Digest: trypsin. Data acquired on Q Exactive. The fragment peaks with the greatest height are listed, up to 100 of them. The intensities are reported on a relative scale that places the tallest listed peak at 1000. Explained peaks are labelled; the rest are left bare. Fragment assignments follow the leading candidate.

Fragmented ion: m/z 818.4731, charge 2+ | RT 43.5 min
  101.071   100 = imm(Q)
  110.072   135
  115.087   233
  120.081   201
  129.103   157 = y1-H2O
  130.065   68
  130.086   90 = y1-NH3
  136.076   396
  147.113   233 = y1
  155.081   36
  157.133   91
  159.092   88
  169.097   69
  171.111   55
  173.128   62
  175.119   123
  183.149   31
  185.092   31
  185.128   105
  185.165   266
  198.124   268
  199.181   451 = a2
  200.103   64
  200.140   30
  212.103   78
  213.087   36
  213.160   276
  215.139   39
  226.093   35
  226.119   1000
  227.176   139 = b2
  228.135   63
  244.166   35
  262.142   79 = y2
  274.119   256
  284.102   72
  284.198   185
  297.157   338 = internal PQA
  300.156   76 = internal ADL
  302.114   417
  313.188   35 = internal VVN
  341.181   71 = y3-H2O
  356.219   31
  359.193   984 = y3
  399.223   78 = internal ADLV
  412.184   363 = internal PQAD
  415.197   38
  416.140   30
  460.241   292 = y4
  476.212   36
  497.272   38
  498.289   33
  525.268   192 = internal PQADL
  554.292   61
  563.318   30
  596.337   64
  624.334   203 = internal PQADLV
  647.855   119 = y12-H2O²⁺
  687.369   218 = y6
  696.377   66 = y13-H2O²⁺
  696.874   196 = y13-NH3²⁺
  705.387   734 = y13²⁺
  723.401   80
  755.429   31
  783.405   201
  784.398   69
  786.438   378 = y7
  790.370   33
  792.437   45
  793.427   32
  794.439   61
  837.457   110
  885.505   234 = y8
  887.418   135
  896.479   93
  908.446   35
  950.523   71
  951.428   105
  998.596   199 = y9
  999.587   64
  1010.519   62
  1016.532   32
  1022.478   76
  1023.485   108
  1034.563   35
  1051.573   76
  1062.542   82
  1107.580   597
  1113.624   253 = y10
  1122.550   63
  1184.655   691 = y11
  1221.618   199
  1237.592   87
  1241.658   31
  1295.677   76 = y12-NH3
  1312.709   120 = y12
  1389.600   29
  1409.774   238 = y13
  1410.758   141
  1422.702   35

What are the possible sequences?
LIPQADLVVNLTPDK
Posterior probability: 99%

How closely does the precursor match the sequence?
With a calculated m/z of 818.4694, the error comes to +4.5 ppm.

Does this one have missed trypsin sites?
None were missed.

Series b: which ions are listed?
b2.